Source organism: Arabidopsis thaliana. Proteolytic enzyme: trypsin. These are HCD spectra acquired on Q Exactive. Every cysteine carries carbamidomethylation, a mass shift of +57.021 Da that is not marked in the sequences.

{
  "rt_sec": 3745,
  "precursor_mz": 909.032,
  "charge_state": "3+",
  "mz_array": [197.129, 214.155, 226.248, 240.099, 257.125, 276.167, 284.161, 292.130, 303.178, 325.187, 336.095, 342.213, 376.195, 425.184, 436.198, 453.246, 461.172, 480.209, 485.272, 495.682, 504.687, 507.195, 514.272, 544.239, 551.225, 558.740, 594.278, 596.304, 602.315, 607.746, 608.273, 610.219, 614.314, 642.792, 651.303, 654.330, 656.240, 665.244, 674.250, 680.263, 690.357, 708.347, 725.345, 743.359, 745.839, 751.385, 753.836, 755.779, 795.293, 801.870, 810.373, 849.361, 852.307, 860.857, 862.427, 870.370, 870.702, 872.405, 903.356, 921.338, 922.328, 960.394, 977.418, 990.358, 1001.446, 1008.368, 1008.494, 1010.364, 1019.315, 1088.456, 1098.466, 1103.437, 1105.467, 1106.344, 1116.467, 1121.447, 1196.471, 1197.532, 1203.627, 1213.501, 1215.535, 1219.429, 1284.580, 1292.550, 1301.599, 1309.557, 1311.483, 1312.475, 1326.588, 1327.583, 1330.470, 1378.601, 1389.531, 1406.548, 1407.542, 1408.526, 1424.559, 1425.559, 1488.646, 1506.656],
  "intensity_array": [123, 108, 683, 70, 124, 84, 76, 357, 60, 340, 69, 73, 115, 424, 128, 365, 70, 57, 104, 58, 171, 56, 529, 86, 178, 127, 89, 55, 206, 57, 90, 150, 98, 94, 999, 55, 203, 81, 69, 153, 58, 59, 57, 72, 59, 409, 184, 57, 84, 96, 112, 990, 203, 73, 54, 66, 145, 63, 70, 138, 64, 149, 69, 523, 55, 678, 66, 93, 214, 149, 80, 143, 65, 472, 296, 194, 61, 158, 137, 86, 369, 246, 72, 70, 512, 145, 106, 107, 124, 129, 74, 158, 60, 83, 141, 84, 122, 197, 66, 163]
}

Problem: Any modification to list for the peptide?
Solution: Yes, this peptide has phosphorylation on S15.

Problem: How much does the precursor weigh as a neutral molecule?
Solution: The expression (m/z − 1.00728) × 3 evaluates to 2724.074 Da.

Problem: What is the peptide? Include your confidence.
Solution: ENKIEEEEDVYQISS[+79.9663]GDEDCTR - near certain

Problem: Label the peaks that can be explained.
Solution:
ion	m/z
y9-H3PO4	1008.368
y9	1106.344
b10	1215.535
b9	1116.467
y10	1219.429
y8	1019.315
y7	852.307
y10-H3PO4	1121.447
b12 2+	753.836
y4	551.225
y9-H3PO4 2+	504.687
b12	1506.656
b10-H2O	1197.532
b11	1378.601
y5	680.263
y10 2+	610.219
y8-H3PO4	921.338
y3	436.198
b9 2+	558.740
b13 2+	810.373
b4	485.272
b5	614.314
b13-NH3 2+	801.870
b10 2+	608.273
y2	276.167
y6	795.293
y11-H2O 2+	665.244
b9-H2O	1098.466
y11-NH3	1330.470
b6	743.359
y8-H3PO4 2+	461.172
prec-NH3 3+	903.356
y11 2+	674.250
b12-H2O	1488.646
b7	872.405
y12 2+	755.779
b6-H2O	725.345
b8	1001.446
b5-H2O	596.304

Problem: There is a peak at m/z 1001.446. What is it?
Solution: The signal at m/z 1001.446 corresponds to b8, namely the first 8 residues (ENKIEEEE), charge 1+.

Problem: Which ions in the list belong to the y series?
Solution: y2, y3, y4, y5, y6, y7, y8, y9, y10, y11 and y12.